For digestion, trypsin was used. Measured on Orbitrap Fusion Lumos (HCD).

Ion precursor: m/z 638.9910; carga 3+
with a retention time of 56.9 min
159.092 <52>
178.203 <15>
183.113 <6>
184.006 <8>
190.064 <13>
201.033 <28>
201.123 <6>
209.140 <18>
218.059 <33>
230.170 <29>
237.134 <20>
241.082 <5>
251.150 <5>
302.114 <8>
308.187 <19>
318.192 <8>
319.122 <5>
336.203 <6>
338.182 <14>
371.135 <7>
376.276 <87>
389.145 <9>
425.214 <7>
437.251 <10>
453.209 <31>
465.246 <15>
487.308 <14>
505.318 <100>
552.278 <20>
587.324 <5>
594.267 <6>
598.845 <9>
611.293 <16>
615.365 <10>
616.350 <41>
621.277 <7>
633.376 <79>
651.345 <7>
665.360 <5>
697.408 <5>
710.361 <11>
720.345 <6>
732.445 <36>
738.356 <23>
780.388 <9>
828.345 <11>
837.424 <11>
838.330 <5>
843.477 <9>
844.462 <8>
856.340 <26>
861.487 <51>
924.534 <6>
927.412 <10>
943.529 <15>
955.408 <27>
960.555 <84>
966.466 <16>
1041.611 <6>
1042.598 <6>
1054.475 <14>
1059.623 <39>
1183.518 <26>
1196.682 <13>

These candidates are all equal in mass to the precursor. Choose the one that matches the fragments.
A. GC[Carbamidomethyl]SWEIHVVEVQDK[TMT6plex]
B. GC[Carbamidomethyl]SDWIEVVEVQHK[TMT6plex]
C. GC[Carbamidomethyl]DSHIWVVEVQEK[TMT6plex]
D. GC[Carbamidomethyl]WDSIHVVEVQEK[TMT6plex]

GC[Carbamidomethyl]WDSIHVVEVQEK[TMT6plex], candidate D.

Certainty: 0.99
Fragment ions:
immonium W 159.092
internal SI-H2O 183.113
a2 190.064
internal SI 201.123
internal HV-CO 209.140
b2 218.059
tag ion 230.170
internal HV 237.134
internal IH 251.150
internal WD 302.114
y3-H2O++ 308.187
internal HVV 336.203
internal SIH 338.182
internal WDS-H2O 371.135
y1 376.276
internal WDS 389.145
internal SIHV 437.251
internal DSIH 453.209
internal HVVE 465.246
y2-H2O 487.308
y2 505.318
y8++ 598.845
y3-H2O 615.365
y3-NH3 616.350
y3 633.376
y4 732.445
a7 828.345
b7-H2O 838.330
y5-H2O 843.477
y5-NH3 844.462
b7 856.340
y5 861.487
a8 927.412
y6-NH3 943.529
b8 955.408
y6 960.555
y7-H2O 1041.611
y7-NH3 1042.598
b9 1054.475
y7 1059.623
b10 1183.518
y8 1196.682